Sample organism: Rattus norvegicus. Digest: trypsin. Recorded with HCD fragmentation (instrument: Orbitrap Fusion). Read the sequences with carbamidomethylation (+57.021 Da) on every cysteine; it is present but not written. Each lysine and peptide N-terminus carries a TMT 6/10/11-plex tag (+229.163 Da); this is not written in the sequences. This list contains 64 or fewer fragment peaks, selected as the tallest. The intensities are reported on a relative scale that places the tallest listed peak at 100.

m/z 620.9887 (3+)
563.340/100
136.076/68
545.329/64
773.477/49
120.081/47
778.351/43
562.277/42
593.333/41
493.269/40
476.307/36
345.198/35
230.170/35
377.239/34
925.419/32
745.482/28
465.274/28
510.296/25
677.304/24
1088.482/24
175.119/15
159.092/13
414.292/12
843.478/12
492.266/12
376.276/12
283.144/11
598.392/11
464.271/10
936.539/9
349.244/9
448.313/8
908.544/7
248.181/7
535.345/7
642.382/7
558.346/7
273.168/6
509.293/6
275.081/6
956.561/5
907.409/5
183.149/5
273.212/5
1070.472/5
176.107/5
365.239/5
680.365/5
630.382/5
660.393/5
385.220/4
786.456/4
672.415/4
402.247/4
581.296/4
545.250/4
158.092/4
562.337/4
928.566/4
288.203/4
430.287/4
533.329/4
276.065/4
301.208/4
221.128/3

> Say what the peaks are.
y1 +R 175.119
y2 +L 288.203
y3 +N 402.247
y4 +C 562.277
y5 +D 677.304
y6 +T 778.351
y7 +F 925.419
y8 +Y 1088.482
b1 +F 377.239
b2 +V 476.307
b3 +S 563.340
b4 +P 660.393
b5 +I 773.477
b6 +Y 936.539
y1-17 158.092
y3-17 385.220
y4-17 545.250
y7-18 907.409
y8-18 1070.472
b3-18 545.329
b4-18 642.382
a1 349.244
a2 448.313
a3 535.345
a5 745.482
a6 908.544
int. CN 275.081
int. DC 276.065
imm. F 120.081
imm. Y 136.076
cleaved tag 230.170

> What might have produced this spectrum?
- FVSPIYFTDCNLR: confident, 99%

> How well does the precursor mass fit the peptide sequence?
By calculation the m/z is 620.9887, which means an error of 0.0 ppm.

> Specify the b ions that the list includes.
b1, b2, b3, b4, b5 and b6.